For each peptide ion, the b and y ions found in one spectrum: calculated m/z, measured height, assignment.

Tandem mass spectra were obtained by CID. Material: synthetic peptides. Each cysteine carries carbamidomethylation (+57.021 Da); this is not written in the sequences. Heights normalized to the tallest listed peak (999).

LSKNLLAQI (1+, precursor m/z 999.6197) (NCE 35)
<443.261, 50> (b4)
<444.282, 10> (y4)
<556.345, 190> (b5)
<557.366, 30> (y5)
<669.429, 589> (b6)
<671.409, 30> (y6)
<740.466, 809> (b7)
<799.504, 150> (y7)
<868.525, 999> (b8)
<886.536, 270> (y8)

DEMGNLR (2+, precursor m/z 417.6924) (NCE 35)
<175.119, 40> (y1)
<245.077, 619> (b2)
<288.203, 50> (y2)
<295.658, 50> (y5(2+))
<360.179, 20> (y6(2+))
<376.117, 180> (b3)
<402.246, 40> (y3)
<433.139, 20> (b4)
<459.267, 509> (y4)
<547.182, 20> (b5)
<590.308, 999> (y5)
<660.266, 20> (b6)

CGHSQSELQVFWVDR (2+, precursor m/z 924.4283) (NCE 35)
<290.146, 30> (y2)
<355.118, 50> (b3)
<389.214, 100> (y3)
<442.150, 40> (b4)
<570.209, 100> (b5)
<575.294, 320> (y4)
<639.828, 20> (y10(2+))
<657.241, 40> (b6)
<722.362, 569> (y5)
<747.373, 10> (y12(2+))
<779.859, 10> (b13(2+))
<786.284, 130> (b7)
<815.902, 999> (y13(2+))
<821.430, 250> (y6)
<837.372, 10> (b14(2+))
<844.413, 30> (y14(2+))
<899.368, 160> (b8)
<949.489, 260> (y7)
<1027.426, 170> (b9)
<1062.573, 260> (y8)
<1126.495, 320> (b10)
<1191.616, 160> (y9)
<1273.563, 250> (b11)
<1278.648, 430> (y10)
<1406.706, 170> (y11)
<1459.642, 110> (b12)
<1493.738, 330> (y12)
<1558.711, 80> (b13)
<1673.738, 90> (b14)

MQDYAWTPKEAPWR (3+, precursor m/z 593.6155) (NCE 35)
<260.106, 60> (b2)
<375.133, 30> (b3)
<442.243, 40> (y7(2+))
<458.251, 10> (y3)
<492.767, 70> (y8(2+))
<529.288, 40> (y4)
<538.197, 20> (b4)
<561.258, 20> (b9(2+))
<585.806, 60> (y9(2+))
<621.325, 90> (y10(2+))
<702.857, 110> (y11(2+))
<760.370, 999> (y12(2+))
<795.313, 10> (b6)
<802.864, 20> (b13(2+))
<824.399, 270> (y13(2+))
<883.478, 10> (y7)

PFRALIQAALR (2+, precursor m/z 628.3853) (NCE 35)
<245.128, 50> (b2)
<279.672, 10> (y5(2+))
<288.203, 40> (y2)
<336.214, 20> (y6(2+))
<359.240, 90> (y3)
<392.756, 20> (y7(2+))
<401.230, 210> (b3)
<413.750, 120> (b7(2+))
<428.274, 30> (y8(2+))
<430.277, 120> (y4)
<449.269, 140> (b8(2+))
<472.267, 60> (b4)
<484.787, 90> (b9(2+))
<506.325, 230> (y9(2+))
<541.329, 90> (b10(2+))
<558.336, 250> (y5)
<579.859, 150> (y10(2+))
<585.351, 729> (b5)
<671.420, 390> (y6)
<698.435, 150> (b6)
<784.504, 410> (y7)
<826.493, 160> (b7)
<855.541, 999> (y8)
<897.531, 150> (b8)
<968.568, 390> (b9)
<1011.642, 20> (y9)
<1081.652, 450> (b10)

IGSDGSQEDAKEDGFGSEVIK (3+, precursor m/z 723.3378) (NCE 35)
<258.145, 20> (b3)
<260.197, 20> (y2)
<359.265, 20> (y3)
<373.172, 90> (b4)
<390.219, 10> (y7(2+))
<488.308, 10> (y4)
<517.225, 10> (b6)
<540.764, 20> (y10(2+))
<544.746, 10> (b11(2+))
<575.340, 30> (y5)
<604.812, 90> (y11(2+))
<609.268, 40> (b12(2+))
<632.361, 210> (y6)
<640.330, 410> (y12(2+))
<645.284, 10> (b7)
<666.781, 150> (b13(2+))
<695.292, 40> (b14(2+))
<697.844, 140> (y13(2+))
<762.365, 140> (y14(2+))
<768.826, 20> (b15(2+))
<774.326, 20> (b8)
<779.430, 60> (y7)
<826.394, 100> (y15(2+))
<836.451, 200> (y8)
<869.910, 190> (y16(2+))
<889.353, 180> (b9)
<898.421, 729> (y17(2+))
<905.374, 30> (b18(2+))
<951.478, 100> (y9)
<954.908, 40> (b19(2+))
<955.934, 280> (y18(2+))
<960.391, 60> (b10)
<999.450, 659> (y19(2+))
<1011.450, 30> (b20(2+))
<1027.961, 999> (y20(2+))
<1080.521, 100> (y10)
<1088.485, 20> (b11)
<1208.616, 10> (y11)
<1279.653, 20> (y12)

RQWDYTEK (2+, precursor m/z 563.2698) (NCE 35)
<276.155, 60> (y2)
<285.167, 20> (b2)
<377.203, 70> (y3)
<425.696, 10> (b6(2+))
<471.246, 30> (b3)
<540.266, 799> (y4)
<586.273, 999> (b4)
<655.293, 20> (y5)
<749.337, 140> (b5)
<841.373, 20> (y6)
<850.384, 210> (b6)
<969.431, 30> (y7)
<979.427, 390> (b7)

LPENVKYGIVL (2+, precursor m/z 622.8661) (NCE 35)
<211.144, 30> (b2)
<231.170, 120> (y2)
<340.187, 40> (b3)
<341.200, 40> (b6(2+))
<451.243, 10> (b8(2+))
<454.230, 30> (b4)
<507.785, 50> (b9(2+))
<517.798, 20> (y9(2+))
<553.298, 370> (b5)
<557.319, 330> (b10(2+))
<564.339, 40> (y5)
<566.324, 999> (y10(2+))
<681.393, 70> (b6)
<692.434, 180> (y6)
<791.503, 70> (y7)
<844.456, 30> (b7)
<901.478, 60> (b8)
<905.545, 110> (y8)
<1014.562, 310> (b9)
<1034.588, 130> (y9)
<1113.630, 70> (b10)
<1131.641, 20> (y10)

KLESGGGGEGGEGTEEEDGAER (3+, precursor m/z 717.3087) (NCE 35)
<242.186, 30> (b2)
<258.145, 10> (b5(2+))
<286.656, 10> (b6(2+))
<304.162, 180> (y2)
<315.166, 20> (b7(2+))
<338.648, 10> (y6(2+))
<371.229, 150> (b3)
<375.199, 70> (y3)
<403.170, 50> (y7(2+))
<408.198, 30> (b9(2+))
<432.220, 420> (y4)
<436.709, 20> (b10(2+))
<458.261, 120> (b4)
<465.220, 50> (b11(2+))
<467.691, 80> (y8(2+))
<515.282, 120> (b5)
<518.215, 160> (y9(2+))
<529.741, 340> (b12(2+))
<547.247, 909> (y5)
<558.252, 140> (b13(2+))
<572.304, 90> (b6)
<608.776, 500> (b14(2+))
<611.247, 110> (y11(2+))
<629.325, 100> (b7)
<639.758, 120> (y12(2+))
<668.268, 300> (y13(2+))
<673.297, 849> (b15(2+))
<676.290, 749> (y6)
<686.347, 250> (b8)
<732.790, 40> (y14(2+))
<737.818, 390> (b16(2+))
<761.300, 70> (y15(2+))
<789.811, 140> (y16(2+))
<802.340, 509> (b17(2+))
<805.332, 999> (y7)
<815.389, 280> (b9)
<818.322, 60> (y17(2+))
<846.833, 150> (y18(2+))
<859.853, 490> (b18(2+))
<872.411, 190> (b10)
<888.364, 160> (b19(2+))
<890.349, 210> (y19(2+))
<923.882, 260> (b20(2+))
<929.432, 160> (b11)
<934.375, 639> (y8)
<954.870, 70> (y20(2+))
<988.404, 410> (b21(2+))
<1011.412, 20> (y21(2+))
<1035.422, 150> (y9)
<1058.475, 529> (b12)
<1092.444, 300> (y10)
<1115.496, 130> (b13)
<1216.544, 160> (b14)
<1221.487, 30> (y11)
<1278.508, 20> (y12)
<1345.587, 40> (b15)

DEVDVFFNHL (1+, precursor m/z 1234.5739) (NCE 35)
<383.204, 60> (y3)
<459.172, 40> (b4)
<530.272, 170> (y4)
<558.241, 50> (b5)
<677.341, 360> (y5)
<705.309, 100> (b6)
<776.409, 460> (y6)
<852.377, 120> (b7)
<891.436, 160> (y7)
<966.420, 70> (b8)
<990.504, 200> (y8)
<1103.479, 999> (b9)
<1119.547, 300> (y9)

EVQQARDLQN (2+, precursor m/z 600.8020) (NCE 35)
<229.118, 20> (b2)
<356.690, 40> (b6(2+))
<357.177, 90> (b3)
<414.204, 30> (b7(2+))
<422.717, 30> (y7(2+))
<470.746, 20> (b8(2+))
<485.235, 60> (b4)
<486.746, 739> (y8(2+))
<534.775, 130> (b9(2+))
<536.281, 40> (y9(2+))
<556.273, 340> (b5)
<645.331, 999> (y5)
<712.374, 10> (b6)
<716.369, 639> (y6)
<827.401, 70> (b7)
<844.427, 460> (y7)
<940.485, 30> (b8)
<972.486, 80> (y8)

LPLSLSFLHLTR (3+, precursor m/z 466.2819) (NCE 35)
<211.144, 100> (b2)
<263.658, 50> (y4(2+))
<276.167, 25> (y2)
<324.228, 25> (b3)
<389.251, 75> (y3)
<393.735, 25> (y6(2+))
<437.251, 75> (y7(2+))
<493.793, 75> (y8(2+))
<504.797, 25> (b9(2+))
<526.310, 75> (y4)
<537.309, 550> (y9(2+))
<593.851, 999> (y10(2+))
<642.377, 625> (y11(2+))

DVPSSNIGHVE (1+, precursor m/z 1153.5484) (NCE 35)
<384.188, 30> (y3)
<441.209, 90> (y4)
<554.293, 70> (y5)
<668.336, 50> (y6)
<713.346, 50> (b7)
<755.368, 60> (y7)
<770.368, 20> (b8)
<842.400, 40> (y8)
<907.427, 559> (b9)
<939.453, 909> (y9)
<1006.495, 999> (b10)
<1038.521, 529> (y10)